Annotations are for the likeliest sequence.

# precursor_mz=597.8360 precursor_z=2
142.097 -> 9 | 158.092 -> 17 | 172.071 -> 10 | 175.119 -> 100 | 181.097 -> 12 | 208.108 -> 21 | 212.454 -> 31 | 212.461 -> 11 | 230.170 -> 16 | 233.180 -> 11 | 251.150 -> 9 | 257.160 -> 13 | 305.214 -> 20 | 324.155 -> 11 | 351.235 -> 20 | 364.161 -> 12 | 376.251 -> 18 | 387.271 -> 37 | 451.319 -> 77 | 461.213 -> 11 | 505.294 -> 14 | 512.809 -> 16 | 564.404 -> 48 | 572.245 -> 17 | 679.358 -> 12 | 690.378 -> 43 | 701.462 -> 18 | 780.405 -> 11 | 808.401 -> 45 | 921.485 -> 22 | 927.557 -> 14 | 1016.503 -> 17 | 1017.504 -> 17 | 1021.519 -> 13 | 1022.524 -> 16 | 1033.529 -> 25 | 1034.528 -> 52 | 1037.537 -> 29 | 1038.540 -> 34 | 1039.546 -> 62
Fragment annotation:
y1+ 175.119
y3+ 387.271
y6+ 690.378
b1+ 376.251
b2+ 505.294
b4+ 679.358
b5+ 808.401
b6+ 921.485
y1-NH3+ 158.092
y2-NH3+ 257.160
a5+ 780.405
cleaved tag 305.214
Plausible peptides:
1. [TMTpro]-AESSELVR - 99%
Elemental formula: C44[13C]7H88N12[15N]2O18 | Theoretical neutral mass: 1193.6577 Da | Error: -0.2 ppm | Matched intensity: 36% | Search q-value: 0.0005 | Protein: Transmembrane prolyl 4-hydroxylase (P4htm, A6I372) | Residues whose order the peaks leave open: none

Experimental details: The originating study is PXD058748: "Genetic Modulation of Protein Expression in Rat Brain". The sample was prepared from Rattus norvegicus. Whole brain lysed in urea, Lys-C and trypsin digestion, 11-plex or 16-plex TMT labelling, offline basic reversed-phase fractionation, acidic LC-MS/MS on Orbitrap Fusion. Digest: trypsin. Instrument and fragmentation method: Orbitrap Fusion, HCD.